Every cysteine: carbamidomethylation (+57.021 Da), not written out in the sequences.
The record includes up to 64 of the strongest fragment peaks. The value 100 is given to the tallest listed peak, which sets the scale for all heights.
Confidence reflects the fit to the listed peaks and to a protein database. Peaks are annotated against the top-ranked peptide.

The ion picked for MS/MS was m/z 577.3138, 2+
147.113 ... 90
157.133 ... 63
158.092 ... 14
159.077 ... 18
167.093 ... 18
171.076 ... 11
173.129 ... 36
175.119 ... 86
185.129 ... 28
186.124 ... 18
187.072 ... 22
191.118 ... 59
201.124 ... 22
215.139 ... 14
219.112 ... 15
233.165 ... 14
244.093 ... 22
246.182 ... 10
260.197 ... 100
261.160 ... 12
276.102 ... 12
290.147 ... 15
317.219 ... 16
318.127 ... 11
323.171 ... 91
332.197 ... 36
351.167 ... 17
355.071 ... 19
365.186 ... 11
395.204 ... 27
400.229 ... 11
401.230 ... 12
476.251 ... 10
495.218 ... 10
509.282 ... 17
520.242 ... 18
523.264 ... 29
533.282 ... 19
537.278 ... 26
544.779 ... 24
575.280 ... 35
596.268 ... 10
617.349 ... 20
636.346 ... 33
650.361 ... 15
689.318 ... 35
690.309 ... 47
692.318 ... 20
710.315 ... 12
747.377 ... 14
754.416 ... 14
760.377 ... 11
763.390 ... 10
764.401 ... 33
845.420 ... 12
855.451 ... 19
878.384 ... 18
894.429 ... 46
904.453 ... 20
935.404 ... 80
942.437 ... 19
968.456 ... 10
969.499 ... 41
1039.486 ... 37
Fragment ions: 147.11 -> y1, 260.20 -> y2, 617.35 -> y5, 754.42 -> y6, 855.45 -> y7, 969.50 -> y8, 185.13 -> b2, 537.28 -> b5, 650.36 -> b6, 894.43 -> b8, 476.25 -> y8-H2O²⁺, 533.28 -> y9-NH3²⁺, 157.13 -> a2, 509.28 -> a5, 495.22 -> HIED internal
Top candidate: ALNTHIEDLK
Match probability: 99%
Monoisotopic mass: 1152.6139 Da; Precursor mass error: -0.7 ppm; Intensity explained: 30%; Bond coverage: 7 of 9; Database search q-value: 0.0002; Measured neutral mass: 1152.613 Da; Residues whose order the peaks leave open: A1-L2, E7-D8

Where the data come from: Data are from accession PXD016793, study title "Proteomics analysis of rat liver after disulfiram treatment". In terms of species, the sample is from Rattus norvegicus. Conditions of this sample: strain: Sprague-Dawley; material: liver; treatment: none (standard diet alone); dose: 0 mg/kg body weight; medium: standard diet; time: 12 weeks. Cleaved with trypsin. Spectra were recorded on Q Exactive using HCD fragmentation.